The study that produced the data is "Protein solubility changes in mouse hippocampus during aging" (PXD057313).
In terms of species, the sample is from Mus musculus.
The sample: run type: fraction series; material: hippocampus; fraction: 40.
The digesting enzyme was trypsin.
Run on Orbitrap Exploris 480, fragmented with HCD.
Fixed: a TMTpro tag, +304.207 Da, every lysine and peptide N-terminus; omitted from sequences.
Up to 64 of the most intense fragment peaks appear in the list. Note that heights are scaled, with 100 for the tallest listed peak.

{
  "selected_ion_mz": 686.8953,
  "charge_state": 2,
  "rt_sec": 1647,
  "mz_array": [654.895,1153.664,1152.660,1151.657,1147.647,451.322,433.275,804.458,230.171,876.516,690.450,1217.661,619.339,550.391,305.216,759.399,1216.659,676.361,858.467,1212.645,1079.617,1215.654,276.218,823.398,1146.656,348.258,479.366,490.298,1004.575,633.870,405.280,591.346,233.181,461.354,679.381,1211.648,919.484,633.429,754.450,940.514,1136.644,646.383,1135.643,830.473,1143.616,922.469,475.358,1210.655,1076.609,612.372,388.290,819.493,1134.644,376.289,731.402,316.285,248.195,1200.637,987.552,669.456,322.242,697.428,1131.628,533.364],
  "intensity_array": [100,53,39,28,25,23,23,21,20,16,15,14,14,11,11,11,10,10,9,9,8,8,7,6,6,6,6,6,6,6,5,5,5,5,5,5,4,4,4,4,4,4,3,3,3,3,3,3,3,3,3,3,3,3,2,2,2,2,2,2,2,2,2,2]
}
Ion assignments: 305.216 [intact tag] | 405.280 [a1] | 433.275 [b1] | 451.322 [y1] | 490.298 [b2] | 533.364 [y2-NH3] | 550.391 [y2] | 591.346 [a3] | 619.339 [b3] | 633.429 [y3-CH4SO] | 654.895 [precursor-CH4SO 2+] | 676.361 [b4] | 690.450 [y4-CH4SO] | 697.428 [y3] | 754.450 [y4] | 759.399 [b5-CH4SO] | 819.493 [y5-CH4SO] | 823.398 [b5] | 858.467 [b6-CH4SO] | 876.516 [y6-CH4SO] | 922.469 [b6] | 940.514 [y6]
Rank 1: QGEGM(+15.99)VK - almost certain, 99%
Modifications: oxidation on M5 | Molecular formula: C46[13C]14H103N11[15N]4O18S | Calculated mass: 1371.7677 Da | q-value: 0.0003 | Protein match: Ferrochelatase, mitochondrial (Fech, P22315) | Location: 138-144 | Species: Mus musculus | Neutral mass: 1371.776 Da | Residues whose order the peaks leave open: none